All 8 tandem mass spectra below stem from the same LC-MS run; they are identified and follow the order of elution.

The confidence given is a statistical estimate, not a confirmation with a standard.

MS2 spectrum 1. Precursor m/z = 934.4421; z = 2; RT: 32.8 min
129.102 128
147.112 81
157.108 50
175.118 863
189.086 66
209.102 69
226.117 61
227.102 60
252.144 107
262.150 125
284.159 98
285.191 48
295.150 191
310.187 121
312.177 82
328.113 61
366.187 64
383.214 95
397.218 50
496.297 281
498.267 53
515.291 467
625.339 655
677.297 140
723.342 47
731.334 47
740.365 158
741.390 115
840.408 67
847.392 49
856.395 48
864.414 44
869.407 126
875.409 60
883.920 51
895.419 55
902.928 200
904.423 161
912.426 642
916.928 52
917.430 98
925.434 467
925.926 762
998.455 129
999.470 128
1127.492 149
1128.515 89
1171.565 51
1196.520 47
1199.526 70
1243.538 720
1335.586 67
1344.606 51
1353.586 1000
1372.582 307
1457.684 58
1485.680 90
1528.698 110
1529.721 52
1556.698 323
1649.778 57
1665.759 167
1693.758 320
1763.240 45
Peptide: TSLGRPEEEEDELAHR - high, 99%
Calculated monoisotopic mass: 1866.8708 Da | Bonds covered: 12 of 15 | Organism: Homo sapiens | Order taken from the database: L3-R5, P6-E7
Annotated peaks: y(1) +R 175.12 | y(2) +H 312.18 | y(3) +A 383.21 | y(4) +L 496.30 | y(5) +E 625.34 | y(6) +D 740.37 | y(7) +E 869.41 | y(8) +E 998.46 | y(9) +E 1127.49 | y(11) +PE 1353.59 | y(11) 2+ 677.30 | y(14) 2+ +LGR 840.41 | y(15) 2+ +S 883.92 | b(2) +TS 189.09 | b(5) +LGR 515.29 | b(7) +PE 741.39 | b(9) +EE 999.47 | b(10) +E 1128.52 | b(11) +D 1243.54 | b(12) +E 1372.58 | b(14) +LA 1556.70 | b(15) +H 1693.76 | y(1)-H2O 157.11 | y(2)-NH3 295.15 | y(3)-NH3 366.19 | y(6)-NH3 723.34 | y(11)-H2O 1335.59 | y(15)-NH3 2+ 875.41 | b(3)-H2O 284.16 | b(5)-NH3 498.27 | a(14) 1528.70 | a(15) 1665.76 | parent-H2O 2+ 925.43 | parent-NH3 2+ 925.93 | internal AH 209.10 | internal PE 227.10

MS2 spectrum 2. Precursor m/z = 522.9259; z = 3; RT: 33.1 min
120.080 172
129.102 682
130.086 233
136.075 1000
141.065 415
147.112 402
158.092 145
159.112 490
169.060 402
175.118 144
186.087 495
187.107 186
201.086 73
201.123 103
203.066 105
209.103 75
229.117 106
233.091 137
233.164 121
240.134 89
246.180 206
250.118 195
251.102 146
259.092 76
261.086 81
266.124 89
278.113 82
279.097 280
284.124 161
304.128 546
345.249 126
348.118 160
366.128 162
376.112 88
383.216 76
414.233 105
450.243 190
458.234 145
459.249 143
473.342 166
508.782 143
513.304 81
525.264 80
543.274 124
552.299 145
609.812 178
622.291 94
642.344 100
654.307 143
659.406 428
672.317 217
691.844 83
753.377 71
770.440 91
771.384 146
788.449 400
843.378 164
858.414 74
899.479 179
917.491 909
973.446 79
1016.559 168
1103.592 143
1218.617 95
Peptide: ANYDSVEEGEKVVK - high, 99%
Calculated monoisotopic mass: 1565.7573 Da | Bonds covered: 11 of 13 | Organism: Homo sapiens | Order taken from the database: A1-N2, G9-E10
Annotated peaks: y(1) +K 147.11 | y(2) +V 246.18 | y(3) +V 345.25 | y(4) +K 473.34 | y(6) +GE 659.41 | y(7) +E 788.45 | y(8) +E 917.49 | y(8) 2+ 459.25 | y(9) +V 1016.56 | y(9) 2+ 508.78 | y(10) +S 1103.59 | y(10) 2+ 552.30 | y(11) +D 1218.62 | y(11) 2+ 609.81 | b(2) +AN 186.09 | y(1)-H2O 129.10 | y(1)-NH3 130.09 | y(7)-H2O 770.44 | y(8)-H2O 899.48 | y(8)-H2O 2+ 450.24 | b(2)-NH3 169.06 | a(2) 158.09 | internal SV-CO 159.11 | internal SV 187.11 | internal VE-CO 201.12 | internal DS 203.07 | internal VE 229.12 | internal NY-CO 250.12 | internal YD-CO 251.10 | internal EE 259.09 | internal NY 278.11 | internal YD 279.10 | internal YDS-H2O 348.12 | internal YDS 366.13 | internal GEKV 414.23 | imm. Y 136.08

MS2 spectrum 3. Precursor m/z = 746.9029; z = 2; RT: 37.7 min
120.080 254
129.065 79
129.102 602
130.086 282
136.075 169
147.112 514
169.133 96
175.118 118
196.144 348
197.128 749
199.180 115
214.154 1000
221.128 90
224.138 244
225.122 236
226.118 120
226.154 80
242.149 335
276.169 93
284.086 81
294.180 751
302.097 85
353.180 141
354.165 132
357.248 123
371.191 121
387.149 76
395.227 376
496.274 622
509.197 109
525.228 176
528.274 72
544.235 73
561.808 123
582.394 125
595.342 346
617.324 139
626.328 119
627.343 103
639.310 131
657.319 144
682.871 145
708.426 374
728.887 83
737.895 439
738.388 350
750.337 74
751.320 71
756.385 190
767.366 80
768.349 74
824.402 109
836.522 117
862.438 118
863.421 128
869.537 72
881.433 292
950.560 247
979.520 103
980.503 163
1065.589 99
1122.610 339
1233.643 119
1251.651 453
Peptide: QLEGDNKLVTTFK - high, 99%
Calculated monoisotopic mass: 1491.7933 Da | Bonds covered: 12 of 12 | Organism: Homo sapiens | Order taken from the database: none
Annotated peaks: y(1) +K 147.11 | y(2) +F 294.18 | y(3) +T 395.23 | y(4) +T 496.27 | y(5) +V 595.34 | y(6) +L 708.43 | y(7) +K 836.52 | y(8) +N 950.56 | y(9) +D 1065.59 | y(10) +G 1122.61 | y(10) 2+ 561.81 | y(11) +E 1251.65 | y(11) 2+ 626.33 | y(12) 2+ +L 682.87 | b(2) +QL 242.15 | b(3) +E 371.19 | y(1)-H2O 129.10 | y(1)-NH3 130.09 | y(2)-H2O 276.17 | y(11)-H2O 1233.64 | y(11)-H2O 2+ 617.32 | b(2)-H2O 224.14 | b(2)-NH3 225.12 | b(3)-H2O 353.18 | b(3)-NH3 354.17 | b(5)-H2O 525.23 | b(7)-H2O 767.37 | b(7)-NH3 768.35 | b(8)-NH3 881.43 | b(9)-H2O 979.52 | b(9)-NH3 980.50 | a(2) 214.15 | parent-H2O 2+ 737.90 | parent-NH3 2+ 738.39 | internal EGD-H2O 284.09 | internal EGD 302.10 | imm. F 120.08

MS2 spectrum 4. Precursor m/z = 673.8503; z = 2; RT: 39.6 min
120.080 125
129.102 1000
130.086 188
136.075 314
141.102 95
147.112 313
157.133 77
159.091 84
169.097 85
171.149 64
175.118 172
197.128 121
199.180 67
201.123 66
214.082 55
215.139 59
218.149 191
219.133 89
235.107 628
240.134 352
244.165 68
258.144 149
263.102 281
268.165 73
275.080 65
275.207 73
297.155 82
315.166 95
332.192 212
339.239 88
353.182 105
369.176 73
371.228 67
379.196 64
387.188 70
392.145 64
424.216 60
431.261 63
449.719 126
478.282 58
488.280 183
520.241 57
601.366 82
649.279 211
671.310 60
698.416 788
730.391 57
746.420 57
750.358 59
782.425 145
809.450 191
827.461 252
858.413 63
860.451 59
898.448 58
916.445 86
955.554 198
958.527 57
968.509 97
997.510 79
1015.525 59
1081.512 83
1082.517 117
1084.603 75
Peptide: DFEKEPLGVNAK - high, 99%
Calculated monoisotopic mass: 1345.6878 Da | Bonds covered: 10 of 11 | Organism: Homo sapiens | Order taken from the database: D1-F2
Annotated peaks: y(1) +K 147.11 | y(2) +A 218.15 | y(3) +N 332.19 | y(4) +V 431.26 | y(5) +G 488.28 | y(6) +L 601.37 | y(7) +P 698.42 | y(8) +E 827.46 | y(9) +K 955.55 | y(9) 2+ 478.28 | y(10) +E 1084.60 | b(2) +DF 263.10 | b(3) +E 392.15 | b(4) +K 520.24 | b(5) +E 649.28 | b(8) +PLG 916.45 | b(9) +V 1015.53 | y(1)-H2O 129.10 | y(1)-NH3 130.09 | y(2)-NH3 201.12 | y(3)-NH3 315.17 | y(8)-H2O 809.45 | b(8)-H2O 2+ 449.72 | b(9)-H2O 997.51 | a(2) 235.11 | internal EK-H2O 240.13 | internal EK 258.14 | internal PLG 268.17 | internal EKE-H2O 369.18 | internal EKE 387.19 | imm. F 120.08

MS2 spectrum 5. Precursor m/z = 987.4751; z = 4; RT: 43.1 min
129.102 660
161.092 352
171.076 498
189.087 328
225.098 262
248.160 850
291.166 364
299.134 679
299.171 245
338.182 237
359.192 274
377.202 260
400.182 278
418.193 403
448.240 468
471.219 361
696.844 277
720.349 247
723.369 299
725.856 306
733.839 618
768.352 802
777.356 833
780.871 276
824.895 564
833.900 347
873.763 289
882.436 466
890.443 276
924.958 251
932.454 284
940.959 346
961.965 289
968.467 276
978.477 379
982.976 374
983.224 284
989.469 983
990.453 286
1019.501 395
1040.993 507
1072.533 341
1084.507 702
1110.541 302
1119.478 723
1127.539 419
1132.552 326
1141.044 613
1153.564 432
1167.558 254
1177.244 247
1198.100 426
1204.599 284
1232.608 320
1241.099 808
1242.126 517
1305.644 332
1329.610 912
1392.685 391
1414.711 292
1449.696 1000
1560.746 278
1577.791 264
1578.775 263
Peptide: STQTAEDKEEPLHSIISSTESVQGSTSKHEFQAETK - high, 99%
Calculated monoisotopic mass: 3945.8716 Da | Bonds covered: 21 of 35 | Organism: Homo sapiens | Order taken from the database: S1-T2, Q3-T4, D7-E10, P11-L12, S18-E20, S21-Q23, S27-K28, H29-E30, F31-Q32, T35-K36
Annotated peaks: y(2) +TK 248.16 | y(3) +E 377.20 | y(4) +A 448.24 | y(6) +FQ 723.37 | y(8) +HE 989.47 | y(10) +SK 1204.60 | y(11) +T 1305.64 | y(12) +S 1392.69 | y(12) 2+ 696.84 | y(13) +G 1449.70 | y(16) 2+ +SVQ 882.44 | y(19) 2+ +STE 1040.99 | y(20) 2+ +S 1084.51 | y(21) 2+ +I 1141.04 | y(23) 2+ +SI 1241.10 | y(26) 2+ +PLH 1414.71 | y(30) 3+ 1110.54 | y(31) 3+ +E 1153.56 | y(32) 3+ +A 1177.24 | b(2) +ST 189.09 | b(4) +QT 418.19 | b(10) 1119.48 | b(12) +PL 1329.61 | b(13) 2+ +H 733.84 | b(14) 2+ +S 777.36 | b(15) 2+ +I 833.90 | b(16) 2+ +I 890.44 | y(1)-H2O 129.10 | y(3)-H2O 359.19 | y(14)-NH3 1560.75 | y(14)-NH3 2+ 780.87 | y(21)-NH3 2+ 1132.55 | y(23)-NH3 2+ 1232.61 | b(2)-H2O 171.08 | b(3)-H2O 299.13 | b(4)-H2O 400.18 | b(5)-H2O 471.22 | b(14)-H2O 2+ 768.35 | b(15)-H2O 2+ 824.90 | b(17)-H2O 2+ 924.96 | b(18)-H2O 2+ 968.47 | a(2) 161.09 | parent-H2O 4+ 982.98 | parent-NH3 4+ 983.22 | internal HS 225.10 | internal LHS 338.18

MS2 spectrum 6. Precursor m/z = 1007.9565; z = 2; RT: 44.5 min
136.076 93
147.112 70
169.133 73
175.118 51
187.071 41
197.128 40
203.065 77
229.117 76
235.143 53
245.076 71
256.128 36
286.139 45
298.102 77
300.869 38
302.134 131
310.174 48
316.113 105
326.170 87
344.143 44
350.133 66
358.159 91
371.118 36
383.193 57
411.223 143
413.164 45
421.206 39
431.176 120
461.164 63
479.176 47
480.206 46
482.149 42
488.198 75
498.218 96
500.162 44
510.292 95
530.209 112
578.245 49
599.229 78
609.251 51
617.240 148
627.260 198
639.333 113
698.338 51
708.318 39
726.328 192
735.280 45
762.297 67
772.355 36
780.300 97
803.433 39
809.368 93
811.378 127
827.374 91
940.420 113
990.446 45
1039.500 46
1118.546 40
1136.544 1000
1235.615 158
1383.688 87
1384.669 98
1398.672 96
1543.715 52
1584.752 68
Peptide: SDVEGEYVPVEGDEVTYK - high, 99%
Calculated monoisotopic mass: 2013.9055 Da | Bonds covered: 15 of 17 | Organism: Homo sapiens | Order taken from the database: S1-D2, G12-D13
Annotated peaks: y(1) +K 147.11 | y(2) +Y 310.17 | y(3) +T 411.22 | y(4) +V 510.29 | y(5) +E 639.33 | y(7) +GD 811.38 | y(8) +E 940.42 | y(9) +V 1039.50 | y(10) +P 1136.54 | y(11) +V 1235.62 | y(12) +Y 1398.67 | y(14) +GE 1584.75 | b(2) +SD 203.07 | b(3) +V 302.13 | b(4) +E 431.18 | b(5) +G 488.20 | b(6) +E 617.24 | b(7) +Y 780.30 | y(10)-H2O 1118.55 | b(4)-H2O 413.16 | b(6)-H2O 599.23 | b(7)-H2O 762.30 | internal VP-CO 169.13 | internal EG 187.07 | internal VP 197.13 | internal VE 229.12 | internal DE 245.08 | internal VEG 286.14 | internal EGE-H2O 298.10 | internal EGE 316.11 | internal PVE 326.17 | internal DVE 344.14 | internal GEY 350.13 | internal PVEG 383.19 | internal EGEY 479.18 | internal PVEGD 498.22 | internal PVEGDE 627.26 | imm. Y 136.08

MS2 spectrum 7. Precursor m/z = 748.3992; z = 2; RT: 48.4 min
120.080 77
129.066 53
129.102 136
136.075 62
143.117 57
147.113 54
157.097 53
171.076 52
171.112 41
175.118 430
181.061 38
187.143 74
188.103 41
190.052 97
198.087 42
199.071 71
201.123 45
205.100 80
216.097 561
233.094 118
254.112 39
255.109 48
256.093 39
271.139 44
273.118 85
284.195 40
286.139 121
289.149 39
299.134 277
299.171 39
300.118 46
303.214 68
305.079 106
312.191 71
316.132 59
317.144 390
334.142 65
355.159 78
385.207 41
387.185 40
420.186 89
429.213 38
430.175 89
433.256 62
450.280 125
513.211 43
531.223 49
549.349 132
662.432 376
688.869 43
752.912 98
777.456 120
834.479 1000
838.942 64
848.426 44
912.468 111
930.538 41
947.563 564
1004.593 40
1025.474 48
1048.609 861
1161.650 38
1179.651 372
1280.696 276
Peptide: TNTMTLGDIVFKR - high, 99%
Calculated monoisotopic mass: 1494.7864 Da | Bonds covered: 11 of 12 | Organism: Homo sapiens | Order taken from the database: T1-N2
Annotated peaks: y(1) +R 175.12 | y(2) +K 303.21 | y(3) +F 450.28 | y(4) +V 549.35 | y(5) +I 662.43 | y(6) +D 777.46 | y(7) +G 834.48 | y(8) +L 947.56 | y(9) +T 1048.61 | y(10) +M 1179.65 | y(11) +T 1280.70 | b(2) +TN 216.10 | b(3) +T 317.14 | y(3)-NH3 433.26 | y(8)-NH3 930.54 | y(10)-H2O 1161.65 | y(12)-H2O 2+ 688.87 | b(2)-H2O 198.09 | b(2)-NH3 199.07 | b(3)-H2O 299.13 | b(3)-NH3 300.12 | b(4)-H2O 430.18 | b(5)-H2O 531.22 | a(2) 188.10 | a(3) 289.15 | internal LG-CO 143.12 | internal LG 171.11 | internal TM-CO 205.10 | internal TM 233.09 | internal LGD 286.14 | internal TMT-H2O 316.13 | internal TMT 334.14 | internal GDIV 385.21 | internal TLGD 387.19 | imm. F 120.08

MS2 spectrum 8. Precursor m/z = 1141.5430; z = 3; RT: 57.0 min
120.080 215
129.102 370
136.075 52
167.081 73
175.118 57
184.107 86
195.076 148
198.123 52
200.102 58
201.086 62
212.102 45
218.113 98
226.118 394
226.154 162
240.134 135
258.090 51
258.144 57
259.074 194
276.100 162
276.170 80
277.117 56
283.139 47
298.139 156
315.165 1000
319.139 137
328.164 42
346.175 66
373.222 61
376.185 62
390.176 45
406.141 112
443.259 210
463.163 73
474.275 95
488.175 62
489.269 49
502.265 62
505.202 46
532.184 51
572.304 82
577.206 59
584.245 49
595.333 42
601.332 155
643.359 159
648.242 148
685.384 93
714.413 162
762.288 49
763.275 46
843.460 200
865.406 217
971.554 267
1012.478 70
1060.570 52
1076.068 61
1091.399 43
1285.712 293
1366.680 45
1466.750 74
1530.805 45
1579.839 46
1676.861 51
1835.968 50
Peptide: QM[Oxidation]FGNADMNTFPTFKFEDPKFEVIEKPQA - fairly high, 90%
Calculated monoisotopic mass: 3421.5999 Da | Bonds covered: 9 of 28 | Organism: Homo sapiens | Order taken from the database: Q1-M2, F3-K15, F16-D18, P19-K20, F21-V23, Q28-A29
Annotated peaks: y(2) +QA 218.11 | y(3) +P 315.17 | y(4) +K 443.26 | y(5) +E 572.30 | y(6) +I 685.38 | y(9) +FEV 1060.57 | y(11) +PK 1285.71 | y(11) 2+ 643.36 | y(14) +FED 1676.86 | b(2) +QM[Oxidation] 276.10 | y(2)-H2O 200.10 | y(2)-NH3 201.09 | y(3)-NH3 298.14 | b(2)-CH4SO 212.10 | b(2)-H2O 258.09 | b(2)-NH3 259.07 | b(3)-NH3 406.14 | b(4)-NH3 463.16 | b(5)-NH3 577.21 | b(6)-NH3 648.24 | b(7)-H2O 762.29 | b(7)-NH3 763.28 | internal PQ-CO 198.12 | internal PQ 226.12 | internal PK 226.15 | internal EK-H2O 240.13 | internal EK 258.14 | internal FK 276.17 | internal FE 277.12 | internal FGN 319.14 | internal TFP-H2O 328.16 | internal TFP 346.18 | internal PKF 373.22 | internal FEV 376.19 | internal FGNA 390.18 | internal FEVI 489.27 | internal PKFE 502.27 | internal PKFEV 601.33 | internal PKFEVI 714.41 | imm. F 120.08

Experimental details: Taxonomy: Homo sapiens. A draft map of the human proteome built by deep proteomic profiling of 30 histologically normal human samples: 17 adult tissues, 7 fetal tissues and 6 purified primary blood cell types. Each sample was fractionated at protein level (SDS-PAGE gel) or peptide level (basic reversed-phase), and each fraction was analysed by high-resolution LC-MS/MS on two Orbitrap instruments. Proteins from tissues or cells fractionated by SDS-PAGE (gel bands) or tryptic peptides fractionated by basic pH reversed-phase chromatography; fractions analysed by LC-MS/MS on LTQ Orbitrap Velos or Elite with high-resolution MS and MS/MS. Experimental condition: clinical group: histologically normal; time: fetal; material: liver; extract: basic reversed-phase peptide fractionation; method: basic reversed-phase fractionation, LTQ Orbitrap Elite; fraction: 01. Which fragmentation method? HCD.